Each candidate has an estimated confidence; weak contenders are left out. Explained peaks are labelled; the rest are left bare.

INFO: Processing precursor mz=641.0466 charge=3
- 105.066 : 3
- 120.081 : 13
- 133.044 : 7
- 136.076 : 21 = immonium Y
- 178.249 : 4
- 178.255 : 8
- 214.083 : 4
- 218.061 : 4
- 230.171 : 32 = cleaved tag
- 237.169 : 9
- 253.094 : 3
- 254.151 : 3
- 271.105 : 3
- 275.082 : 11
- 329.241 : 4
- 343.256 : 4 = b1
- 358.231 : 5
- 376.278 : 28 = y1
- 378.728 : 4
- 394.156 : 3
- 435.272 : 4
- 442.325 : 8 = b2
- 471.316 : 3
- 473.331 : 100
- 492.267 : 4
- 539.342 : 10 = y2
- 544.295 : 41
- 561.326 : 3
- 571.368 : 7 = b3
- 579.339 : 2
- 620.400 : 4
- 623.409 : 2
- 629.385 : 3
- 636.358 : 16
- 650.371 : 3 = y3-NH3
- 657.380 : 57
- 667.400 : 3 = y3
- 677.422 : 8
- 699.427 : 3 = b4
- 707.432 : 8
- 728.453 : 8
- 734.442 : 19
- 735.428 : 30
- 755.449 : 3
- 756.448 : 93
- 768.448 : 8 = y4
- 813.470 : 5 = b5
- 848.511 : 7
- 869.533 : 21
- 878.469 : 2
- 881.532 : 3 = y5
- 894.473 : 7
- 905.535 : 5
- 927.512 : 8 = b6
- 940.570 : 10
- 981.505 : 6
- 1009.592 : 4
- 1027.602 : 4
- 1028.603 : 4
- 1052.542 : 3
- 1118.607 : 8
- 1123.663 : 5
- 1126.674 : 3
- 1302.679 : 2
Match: [TMT6plex]-LVEQNNLLTQYK[TMT6plex]
Probability correct: 99%
Monoisotopic mass: 1920.1086 Da
Mass error: +4.9 ppm
From protein: Peptidase M56 BlaR1 (Dhaf_1934, B8FR59)
Location: 598-609
Measured neutral mass: 1920.118 Da
Further peaks fit a co-eluting peptide: [TMT6plex]-QADLVIASC[Carbamidomethyl]GGFPK[TMT6plex]/3 at m/z 641.03, with y2 473.331, b3 544.295, y3 620.400, b4 657.380, y4 677.422, y5 734.442, b5 756.448, b6 869.533, y6 894.473, b7 940.570, y7 981.505, b8 1027.602, y8 1052.542

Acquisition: The sample is from Desulfitobacterium hafniense DCB-2. The sample: strain: DCB-2; material: cells; extract: OFF-Gel peptide fraction; fraction: 06. The proteins underwent trypsin digestion. These are HCD spectra acquired on Orbitrap Fusion Lumos.